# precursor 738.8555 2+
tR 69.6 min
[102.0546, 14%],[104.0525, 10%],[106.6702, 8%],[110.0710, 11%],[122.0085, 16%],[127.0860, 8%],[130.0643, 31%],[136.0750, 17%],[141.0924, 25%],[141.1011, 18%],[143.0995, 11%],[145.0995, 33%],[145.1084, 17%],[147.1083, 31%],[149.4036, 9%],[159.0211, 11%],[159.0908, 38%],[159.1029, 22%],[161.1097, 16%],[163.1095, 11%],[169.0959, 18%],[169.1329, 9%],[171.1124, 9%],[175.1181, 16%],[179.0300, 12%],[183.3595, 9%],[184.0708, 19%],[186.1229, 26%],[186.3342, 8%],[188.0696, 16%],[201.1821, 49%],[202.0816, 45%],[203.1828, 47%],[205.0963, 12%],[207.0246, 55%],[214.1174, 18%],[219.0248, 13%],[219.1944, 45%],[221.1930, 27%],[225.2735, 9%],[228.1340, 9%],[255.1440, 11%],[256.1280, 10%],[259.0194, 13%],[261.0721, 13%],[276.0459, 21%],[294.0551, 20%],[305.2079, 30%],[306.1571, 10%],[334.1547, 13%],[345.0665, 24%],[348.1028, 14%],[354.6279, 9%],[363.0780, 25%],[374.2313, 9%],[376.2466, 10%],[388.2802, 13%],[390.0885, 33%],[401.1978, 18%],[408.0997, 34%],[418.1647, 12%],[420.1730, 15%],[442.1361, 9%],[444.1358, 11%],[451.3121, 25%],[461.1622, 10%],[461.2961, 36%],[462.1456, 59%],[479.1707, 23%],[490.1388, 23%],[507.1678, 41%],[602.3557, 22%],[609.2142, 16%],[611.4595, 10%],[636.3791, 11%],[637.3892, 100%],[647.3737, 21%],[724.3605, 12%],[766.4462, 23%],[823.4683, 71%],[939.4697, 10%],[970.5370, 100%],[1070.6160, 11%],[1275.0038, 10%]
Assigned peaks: 205.0963 = y1 +W, 637.3892 = y2 +K(itraq8), 823.4683 = y3 +W, 970.5370 = y4 +F, 207.0246 = b2 +C(mmts)G, 294.0551 = b3 +S, 408.0997 = b4 +N, 507.1678 = b5 +V, 276.0459 = b3-H2O, 390.0885 = b4-H2O, 490.1388 = b5-NH3, 122.0085 = a1, 179.0300 = a2, 479.1707 = a5, 766.4462 = int(FWK(itraq8)), 159.0908 = immonium W, 305.2079 = intact tag
First choice: C(mmts)GSNVFWK(itraq8)W
Chance of being right: 99%
Modifications: methylthio (MMTS) blocking on C1 and an iTRAQ 8-plex tag on K8
Molecular formula: C62[13C]7H97N16[15N]O15S2
Monoisotopic mass: 1475.6997 Da
Mass error: -2.2 ppm
Matched intensity: 35%
Backbone bonds with an ion: 7 of 8

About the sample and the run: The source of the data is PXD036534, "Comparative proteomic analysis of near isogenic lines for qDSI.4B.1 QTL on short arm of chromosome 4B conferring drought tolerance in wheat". The analysed material came from Triticum aestivum. Sample conditions: strain: near-isogenic line pair qDSI.4B.1-8; material: flag leaf; time: 7 days after anthesis; fraction: 8. Peptides were generated by digestion with trypsin. Analysis was carried out on Q Exactive HF.